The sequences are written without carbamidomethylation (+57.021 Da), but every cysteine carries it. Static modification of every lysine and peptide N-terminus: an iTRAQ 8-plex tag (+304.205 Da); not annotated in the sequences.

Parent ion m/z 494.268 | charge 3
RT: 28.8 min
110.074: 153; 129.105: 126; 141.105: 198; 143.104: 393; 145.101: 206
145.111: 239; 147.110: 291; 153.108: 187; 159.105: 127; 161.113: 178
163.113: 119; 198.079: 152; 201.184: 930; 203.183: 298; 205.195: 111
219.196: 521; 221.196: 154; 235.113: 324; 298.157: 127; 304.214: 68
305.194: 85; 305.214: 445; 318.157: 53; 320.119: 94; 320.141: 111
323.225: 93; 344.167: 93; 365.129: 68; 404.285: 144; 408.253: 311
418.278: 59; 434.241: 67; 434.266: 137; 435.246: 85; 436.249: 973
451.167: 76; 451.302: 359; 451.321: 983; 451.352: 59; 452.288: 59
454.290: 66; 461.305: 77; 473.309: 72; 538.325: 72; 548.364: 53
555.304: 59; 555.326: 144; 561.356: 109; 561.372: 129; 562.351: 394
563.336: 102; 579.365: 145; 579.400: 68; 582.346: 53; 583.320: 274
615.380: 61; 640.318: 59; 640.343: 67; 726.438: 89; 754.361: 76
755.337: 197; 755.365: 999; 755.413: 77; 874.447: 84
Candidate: MFGDFQK [99%]
Calculated mass: 1479.8005 Da
Bond coverage: 6 of 6
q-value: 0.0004
Measured neutral mass: 1479.782 Da
Order not shown by the fragments: none
Identified fragments:
a1: 408.253
b1: 436.249
y1: 451.321
a2: 555.326
y2-NH3: 562.351
y2: 579.365
b2: 583.320
b3: 640.343
y3: 726.438
b4: 755.365

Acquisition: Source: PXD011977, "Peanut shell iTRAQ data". The origin of the sample is Arachis hypogaea. The sample was digested using trypsin. MS instrument: TripleTOF 5600.